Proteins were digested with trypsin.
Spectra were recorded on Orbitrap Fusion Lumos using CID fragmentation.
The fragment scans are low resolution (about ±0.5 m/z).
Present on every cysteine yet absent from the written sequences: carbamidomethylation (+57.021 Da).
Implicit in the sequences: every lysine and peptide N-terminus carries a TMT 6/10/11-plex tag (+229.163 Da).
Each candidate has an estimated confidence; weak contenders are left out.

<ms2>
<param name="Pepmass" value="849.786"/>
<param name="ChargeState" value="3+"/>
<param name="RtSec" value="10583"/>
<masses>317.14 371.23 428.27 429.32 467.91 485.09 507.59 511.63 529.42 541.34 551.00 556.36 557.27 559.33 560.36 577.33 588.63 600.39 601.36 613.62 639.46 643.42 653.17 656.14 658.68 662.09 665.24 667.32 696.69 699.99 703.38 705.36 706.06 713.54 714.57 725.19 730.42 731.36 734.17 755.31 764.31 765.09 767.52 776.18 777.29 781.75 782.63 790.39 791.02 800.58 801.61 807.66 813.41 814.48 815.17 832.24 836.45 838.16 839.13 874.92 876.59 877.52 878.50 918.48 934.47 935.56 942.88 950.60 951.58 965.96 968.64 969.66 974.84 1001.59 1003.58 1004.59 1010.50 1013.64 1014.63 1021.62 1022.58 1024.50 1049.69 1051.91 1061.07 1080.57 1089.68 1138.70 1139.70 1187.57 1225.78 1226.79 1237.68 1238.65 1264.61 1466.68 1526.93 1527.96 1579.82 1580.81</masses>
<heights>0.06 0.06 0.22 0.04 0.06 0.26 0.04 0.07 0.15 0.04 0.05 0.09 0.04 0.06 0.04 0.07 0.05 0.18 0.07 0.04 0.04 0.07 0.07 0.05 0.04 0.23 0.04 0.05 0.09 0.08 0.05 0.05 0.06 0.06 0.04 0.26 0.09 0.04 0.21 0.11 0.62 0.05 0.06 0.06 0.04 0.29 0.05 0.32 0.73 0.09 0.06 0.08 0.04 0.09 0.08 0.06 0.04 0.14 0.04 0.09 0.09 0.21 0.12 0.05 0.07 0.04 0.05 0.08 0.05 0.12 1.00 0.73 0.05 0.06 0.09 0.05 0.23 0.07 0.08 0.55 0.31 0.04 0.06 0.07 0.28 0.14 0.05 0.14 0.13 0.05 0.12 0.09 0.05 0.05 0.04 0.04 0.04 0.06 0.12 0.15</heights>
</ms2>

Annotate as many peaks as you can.
y3+ 371.23; y4+ 428.27; y5+ 529.42; y6+ 600.39; y7+ 713.54; y8+ 800.58; y10+ 968.64; y10++ 485.09; y11++ 541.34; y12+ 1138.70; y13+ 1225.78; y13++ 613.62; y16+ 1526.93; y16++ 764.31; y17++ 807.66; b4+ 556.36; b5+ 643.42; b6+ 730.42; b7+ 877.52; b8+ 934.47; b9+ 1021.62; b12++ 662.09; b13++ 705.36; b14+ 1466.68; b14++ 734.17; b15+ 1579.82; b15++ 790.39; b17++ 874.92; b20++ 1010.50; y10-H2O+ 950.60; b9-H2O+ 1003.58; b14-H2O++ 725.19; b15-H2O++ 781.75; y4+ iso1 429.32; b4+ iso1 557.27; y6+ iso1 601.36; b6+ iso1 731.36; y8+ iso1 801.61; b7+ iso1 878.50; b8+ iso1 935.56; y10+ iso1 969.66; b9-H2O+ iso1 1004.59; b9+ iso1 1022.58; y13+ iso1 1226.79

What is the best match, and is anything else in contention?
SPAASSFGSPGFSGLPASLATGPVR
Chance of being right: 99%

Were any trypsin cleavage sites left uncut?
Zero.

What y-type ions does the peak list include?
y3, y4, y5, y6, y7, y8, y10, y11, y12, y13, y16 and y17.

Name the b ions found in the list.
b4, b5, b6, b7, b8, b9, b12, b13, b14, b15, b17 and b20.

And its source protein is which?
Nucleoporin NUP42 (NUP42, O15504), residues 305 to 329.